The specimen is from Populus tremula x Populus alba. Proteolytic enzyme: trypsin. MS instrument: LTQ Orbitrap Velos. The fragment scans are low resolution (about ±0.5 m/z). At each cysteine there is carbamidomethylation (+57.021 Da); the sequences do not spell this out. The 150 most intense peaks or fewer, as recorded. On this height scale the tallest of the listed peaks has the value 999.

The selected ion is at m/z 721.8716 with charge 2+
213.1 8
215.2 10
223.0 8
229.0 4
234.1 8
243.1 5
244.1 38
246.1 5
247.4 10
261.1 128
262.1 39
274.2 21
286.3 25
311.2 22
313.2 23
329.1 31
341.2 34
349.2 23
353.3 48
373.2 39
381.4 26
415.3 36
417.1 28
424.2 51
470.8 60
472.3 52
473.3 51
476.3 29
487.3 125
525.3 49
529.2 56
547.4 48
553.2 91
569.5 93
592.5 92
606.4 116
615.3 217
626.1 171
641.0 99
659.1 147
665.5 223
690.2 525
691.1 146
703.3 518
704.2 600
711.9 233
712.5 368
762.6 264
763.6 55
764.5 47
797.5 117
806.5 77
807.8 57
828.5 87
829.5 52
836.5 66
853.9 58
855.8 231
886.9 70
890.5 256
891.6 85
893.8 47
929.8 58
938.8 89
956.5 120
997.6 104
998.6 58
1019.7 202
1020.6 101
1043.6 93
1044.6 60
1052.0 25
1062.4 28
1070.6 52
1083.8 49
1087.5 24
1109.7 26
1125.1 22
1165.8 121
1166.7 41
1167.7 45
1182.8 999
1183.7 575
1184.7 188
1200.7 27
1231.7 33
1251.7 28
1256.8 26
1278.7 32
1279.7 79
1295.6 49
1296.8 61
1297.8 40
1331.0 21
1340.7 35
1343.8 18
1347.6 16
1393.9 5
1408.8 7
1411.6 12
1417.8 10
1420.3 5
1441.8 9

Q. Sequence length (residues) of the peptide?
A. Its length is 11 residues.

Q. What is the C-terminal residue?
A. Lysine, symbol K.

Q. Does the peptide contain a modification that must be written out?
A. Yes. Present: oxidation on M2.

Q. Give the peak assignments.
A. 261.1 -> b2; 373.2 -> y3; 424.2 -> b3; 487.3 -> y4; 525.3 -> a4; 553.2 -> b4; 615.3 -> y5; 665.5 -> y10++; 712.5 -> parent-H2O++; 762.6 -> y6; 763.6 -> y6 13C; 828.5 -> b6; 829.5 -> b6 13C; 890.5 -> y7; 891.6 -> y7 13C; 956.5 -> b7; 1019.7 -> y8; 1020.6 -> y8 13C; 1070.6 -> b8; 1165.8 -> b9-H2O or y9-NH3; 1182.8 -> y9; 1278.7 -> b10-H2O; 1279.7 -> b10-NH3; 1296.8 -> b10; 1297.8 -> b10 13C

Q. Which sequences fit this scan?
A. IM[+15.9949]YEQFQNLLK, very high

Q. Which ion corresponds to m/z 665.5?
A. The identity of the m/z 665.5 peak is y10++: the last 10 residues (MYEQFQNLLK), charge 2+.

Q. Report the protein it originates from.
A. Signal recognition particle 54 kDa protein (A9PHG6, Populus trichocarpa), residues 332 to 342; the same sequence is also encoded elsewhere (other genes: 6).